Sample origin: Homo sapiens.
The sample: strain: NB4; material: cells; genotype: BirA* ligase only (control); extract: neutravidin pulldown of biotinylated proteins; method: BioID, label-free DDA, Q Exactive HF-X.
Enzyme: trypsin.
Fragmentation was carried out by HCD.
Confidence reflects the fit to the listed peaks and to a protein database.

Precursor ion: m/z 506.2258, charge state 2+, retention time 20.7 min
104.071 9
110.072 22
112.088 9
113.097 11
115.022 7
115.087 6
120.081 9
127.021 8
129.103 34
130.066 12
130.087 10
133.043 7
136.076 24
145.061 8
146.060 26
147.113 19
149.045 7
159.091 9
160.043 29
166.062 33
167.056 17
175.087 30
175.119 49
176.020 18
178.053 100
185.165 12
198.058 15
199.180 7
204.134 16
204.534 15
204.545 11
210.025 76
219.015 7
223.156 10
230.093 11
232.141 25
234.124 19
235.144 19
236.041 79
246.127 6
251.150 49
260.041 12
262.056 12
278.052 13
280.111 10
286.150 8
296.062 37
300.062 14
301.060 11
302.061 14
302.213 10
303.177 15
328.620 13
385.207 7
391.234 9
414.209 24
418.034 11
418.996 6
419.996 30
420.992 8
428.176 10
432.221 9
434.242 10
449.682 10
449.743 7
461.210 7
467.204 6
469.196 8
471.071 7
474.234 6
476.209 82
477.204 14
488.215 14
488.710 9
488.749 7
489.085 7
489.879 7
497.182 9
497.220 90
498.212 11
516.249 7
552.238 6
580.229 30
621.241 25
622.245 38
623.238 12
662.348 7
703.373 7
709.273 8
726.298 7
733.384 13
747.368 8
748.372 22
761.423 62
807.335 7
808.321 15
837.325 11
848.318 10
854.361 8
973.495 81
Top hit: HGPQC[Carbamidomethyl]EQR 0.75
Measured neutral mass: 1010.437 Da
Ions assigned: 110.072 (immonium H), 112.088 (immonium R-NH3), 133.043 (immonium C(cam)), 175.119 (y1), 286.150 (y2-NH3), 303.177 (y2), 414.209 (y3-H2O), 432.221 (y3), 497.220 (parent-H2O(2+)), 552.238 (a5), 580.229 (b5), 709.273 (b6), 837.325 (b7)